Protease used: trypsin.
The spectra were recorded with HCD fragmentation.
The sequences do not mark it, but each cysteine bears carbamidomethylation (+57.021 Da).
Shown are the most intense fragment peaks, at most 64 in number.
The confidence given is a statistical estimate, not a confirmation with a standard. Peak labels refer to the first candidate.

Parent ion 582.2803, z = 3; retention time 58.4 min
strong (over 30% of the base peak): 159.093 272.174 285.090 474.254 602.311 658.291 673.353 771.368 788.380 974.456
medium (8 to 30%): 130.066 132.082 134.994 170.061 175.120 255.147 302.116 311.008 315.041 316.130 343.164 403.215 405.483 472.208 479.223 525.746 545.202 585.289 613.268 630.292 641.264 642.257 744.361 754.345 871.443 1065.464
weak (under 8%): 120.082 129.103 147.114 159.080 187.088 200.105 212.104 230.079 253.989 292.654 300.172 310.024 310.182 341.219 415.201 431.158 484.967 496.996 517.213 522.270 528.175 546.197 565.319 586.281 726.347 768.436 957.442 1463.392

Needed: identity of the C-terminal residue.
Arginine (R)

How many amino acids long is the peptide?
Number of residues: 14.

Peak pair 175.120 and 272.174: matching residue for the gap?
The gap is 97.054, which matches proline (P), residue mass 97.053.

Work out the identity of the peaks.
175.120: y1
272.174: y2
403.215: y3
474.254: y4
602.311: y5
673.353: y6
788.380: y7
974.456: y8
316.130: b2
431.158: b3
545.202: b4
658.291: b5
771.368: b6
957.442: b7
255.147: y2-NH3
585.289: y5-NH3
479.223: y8-NH3^2+
528.175: b4-NH3
641.264: b5-NH3
754.345: b6-NH3
630.292: a5
200.105: AQ internal
230.079: DN internal
300.172: IW internal
302.116: WD internal
341.219: NII internal
343.164: DNI internal
415.201: IWD internal
472.208: EDNI internal
159.093: immonium W

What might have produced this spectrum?
WEDNIIWDAQAMPR (prob. 99%)